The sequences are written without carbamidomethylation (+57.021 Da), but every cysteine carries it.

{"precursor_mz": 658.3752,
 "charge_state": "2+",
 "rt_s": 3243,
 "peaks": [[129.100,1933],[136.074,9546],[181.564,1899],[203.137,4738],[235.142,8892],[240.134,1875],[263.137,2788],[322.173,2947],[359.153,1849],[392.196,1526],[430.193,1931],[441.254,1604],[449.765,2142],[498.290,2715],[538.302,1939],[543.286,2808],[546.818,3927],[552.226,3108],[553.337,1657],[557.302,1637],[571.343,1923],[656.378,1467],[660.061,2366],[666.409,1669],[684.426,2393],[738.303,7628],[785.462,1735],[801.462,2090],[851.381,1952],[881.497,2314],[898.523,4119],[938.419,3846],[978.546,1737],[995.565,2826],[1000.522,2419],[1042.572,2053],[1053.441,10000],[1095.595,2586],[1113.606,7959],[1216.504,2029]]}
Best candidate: EKSILLTEQALA
Assignment confidence: 90%
Modifications: none | Precursor error: -2.8 ppm | Matched intensity: 25% | Backbone bonds with an ion: 5 of 11 | From protein: Extracellular glycoprotein lacritin (LACRT, Q9GZZ8) | Position in protein: 89-100 | Observed mass: 1314.736 Da | Stretches of unproven order: E1-L5, E8-Q9, L11-A12
Annotated peaks: 203.137 -> y2, 240.134 -> b2-H2O, 359.153 -> internal TEQ, 553.337 -> b5-H2O, 557.302 -> b10 2+, 571.343 -> b5, 666.409 -> b6-H2O, 684.426 -> b6, 785.462 -> b7, 1042.572 -> b9, 1095.595 -> b10-H2O, 1113.606 -> b10

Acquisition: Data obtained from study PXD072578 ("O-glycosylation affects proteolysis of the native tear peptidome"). Origin (species): Homo sapiens. Conditions of this sample: material: tear fluid; extract: endogenous peptides (10 kDa filtrate). The peptides were analyzed without enzymatic digestion. The fragmentation method was HCD, and the measurements were made on Orbitrap Eclipse.